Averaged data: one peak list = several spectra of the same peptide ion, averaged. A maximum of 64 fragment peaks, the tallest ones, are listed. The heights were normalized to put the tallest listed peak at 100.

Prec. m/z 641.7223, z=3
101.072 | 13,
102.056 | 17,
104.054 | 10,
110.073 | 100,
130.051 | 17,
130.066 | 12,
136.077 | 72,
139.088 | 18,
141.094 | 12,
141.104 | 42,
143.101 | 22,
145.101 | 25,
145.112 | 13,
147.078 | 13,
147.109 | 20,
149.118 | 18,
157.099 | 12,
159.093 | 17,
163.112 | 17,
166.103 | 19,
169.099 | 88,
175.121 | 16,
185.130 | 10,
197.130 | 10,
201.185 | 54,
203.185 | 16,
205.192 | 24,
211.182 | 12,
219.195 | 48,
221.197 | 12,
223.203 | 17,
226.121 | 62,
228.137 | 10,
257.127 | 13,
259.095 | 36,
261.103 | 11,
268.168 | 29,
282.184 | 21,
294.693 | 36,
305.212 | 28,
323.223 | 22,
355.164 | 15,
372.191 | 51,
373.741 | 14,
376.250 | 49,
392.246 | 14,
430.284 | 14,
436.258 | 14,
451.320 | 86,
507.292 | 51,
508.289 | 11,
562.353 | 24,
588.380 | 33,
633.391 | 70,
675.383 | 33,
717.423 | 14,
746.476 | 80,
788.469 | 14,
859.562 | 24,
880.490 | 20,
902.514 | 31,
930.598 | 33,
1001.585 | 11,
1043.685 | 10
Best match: (itraq8)-SLGALIALYEHK(itraq8)
Confidence in the match: firm, 99%
Mods: an iTRAQ 8-plex tag on the N-terminus and an iTRAQ 8-plex tag on K12
Elemental formula: C75[13C]14H147N21[15N]2O23
Theoretical neutral mass: 1922.1451 Da
Explained intensity: 37%
Residues whose order the peaks leave open: L2-G3
Ions assigned: 102.056: immonium E; 110.073: immonium H; 136.077: immonium Y; 294.693: y2^2+; 305.212: intact tag; 392.246: b1; 451.320: y1; 562.353: b3; 588.380: y2; 633.391: b4; 717.423: y3; 746.476: b5; 859.562: b6; 880.490: y4; 930.598: b7; 1043.685: b8

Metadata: Sample: Escherichia coli. The data were collected using HCD fragmentation.